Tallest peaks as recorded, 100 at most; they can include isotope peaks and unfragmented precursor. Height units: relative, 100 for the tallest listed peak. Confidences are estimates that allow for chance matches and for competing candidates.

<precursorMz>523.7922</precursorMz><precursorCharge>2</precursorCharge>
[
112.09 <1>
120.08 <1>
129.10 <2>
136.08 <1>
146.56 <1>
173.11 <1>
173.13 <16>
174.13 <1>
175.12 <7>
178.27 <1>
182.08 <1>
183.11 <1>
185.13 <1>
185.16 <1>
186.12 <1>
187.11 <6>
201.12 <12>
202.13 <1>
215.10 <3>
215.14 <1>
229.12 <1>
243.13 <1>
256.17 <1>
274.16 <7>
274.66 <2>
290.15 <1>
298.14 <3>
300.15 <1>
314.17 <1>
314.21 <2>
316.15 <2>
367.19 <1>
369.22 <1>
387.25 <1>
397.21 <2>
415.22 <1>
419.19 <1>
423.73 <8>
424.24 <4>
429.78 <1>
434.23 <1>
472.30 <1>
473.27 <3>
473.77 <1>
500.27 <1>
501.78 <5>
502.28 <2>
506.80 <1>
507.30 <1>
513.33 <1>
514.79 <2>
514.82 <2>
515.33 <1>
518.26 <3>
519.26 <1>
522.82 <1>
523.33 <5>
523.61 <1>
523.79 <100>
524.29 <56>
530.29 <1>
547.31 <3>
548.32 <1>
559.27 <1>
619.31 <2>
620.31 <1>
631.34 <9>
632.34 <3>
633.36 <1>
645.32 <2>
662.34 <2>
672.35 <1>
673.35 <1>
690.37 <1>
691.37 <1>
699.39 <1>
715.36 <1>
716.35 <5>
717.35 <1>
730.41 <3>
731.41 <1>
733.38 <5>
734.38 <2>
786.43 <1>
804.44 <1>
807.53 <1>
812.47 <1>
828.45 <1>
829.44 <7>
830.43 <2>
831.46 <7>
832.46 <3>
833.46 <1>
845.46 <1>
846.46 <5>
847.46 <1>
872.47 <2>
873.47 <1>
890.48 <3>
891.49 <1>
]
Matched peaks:
* 175.12 = y1
* 434.23 = y3
* 547.31 = y4
* 274.16 = y4++
* 662.34 = y5
* 733.38 = y6
* 367.19 = y6++
* 846.46 = y7
* 423.73 = y7++
* 473.27 = y8++
* 201.12 = b2
* 314.21 = b3
* 500.27 = b5
* 872.47 = b8
* 530.29 = y4-NH3
* 645.32 = y5-NH3
* 715.36 = y6-H2O
* 828.45 = y7-H2O
* 829.44 = y7-NH3
* 415.22 = y7-NH3++
* 183.11 = b2-H2O
* 173.13 = a2
* 514.79 = precursor-H2O++
* 523.79 = precursor++
* 185.13 = internal IA
* 229.12 = internal DI
* 300.15 = internal IAD
* 112.09 = R-NH3 immonium
* 174.13 = a2 13C
* 202.13 = b2 13C
* 274.66 = y4++ 13C
* 424.24 = y7++ 13C
* 473.77 = y8++ 13C
* 524.29 = precursor++ 13C
* 548.32 = y4 13C
* 734.38 = y6 13C
* 847.46 = y7 13C
* 873.47 = b8 13C
Putative peptide: TVIADICRR (0.99)
PTMs: none | Chemical formula: C43H79N15O13S | Mass error: -0.4 ppm | Bonds covered: 7 of 8 | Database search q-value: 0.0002 | Taxon: Homo sapiens | Neutral mass: 1045.570 Da
Apparently also in the isolation window: DVTVIVEDR (2+, m/z 523.28): b2 215.10, y2 290.15, b3 316.15, y3 419.19, y4 518.26, y5 631.34, y6 730.41, y7 831.46

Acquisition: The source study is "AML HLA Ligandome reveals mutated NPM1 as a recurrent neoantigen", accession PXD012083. Sample species: Homo sapiens. The study profiles HLA class I and class II (HLA-DR) ligandomes of primary acute myeloid leukemia tumor samples and two AML cell lines to look for endogenous neoantigens from recurrent shared mutations such as NPM1. Thirteen patient PBMC samples were each measured three times with complementary acquisition methods on an Orbitrap Elite, and the cell lines were measured on a Fusion Lumos. Sample details: clinical group: acute myeloid leukemia; extract: HLA-bound peptides (immunoprecipitation). Enzyme field: none; sample not digested. The data were collected using HCD fragmentation.